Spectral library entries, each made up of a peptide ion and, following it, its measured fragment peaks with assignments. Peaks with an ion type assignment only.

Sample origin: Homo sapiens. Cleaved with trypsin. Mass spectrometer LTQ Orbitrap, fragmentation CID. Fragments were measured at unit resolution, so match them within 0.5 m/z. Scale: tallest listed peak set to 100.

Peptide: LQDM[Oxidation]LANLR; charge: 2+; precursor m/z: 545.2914
mz[535.86]=100 [prec-H2O^2+]
mz[848.24]=78 [y7]
mz[473.35]=31 [y4]
mz[242.20]=22 [b2]
mz[688.19]=19 [b6]
mz[271.21]=11 [y2-NH3]
Conf.: 98%

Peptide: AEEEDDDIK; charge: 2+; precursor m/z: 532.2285
mz[863.25]=100 [y7]
mz[864.43]=26 [y7 isotope]
mz[917.21]=23 [b8]
mz[734.45]=20 [y6]
mz[605.42]=20 [y5]
mz[172.92]=17 [a2]
mz[804.08]=11 [b7]
mz[260.28]=11 [y2]
mz[200.84]=10 [b2]
mz[918.09]=7 [b8 isotope]
mz[496.83]=6 [y8^2+]
mz[242.20]=6 [y2-H2O]
Conf.: 98%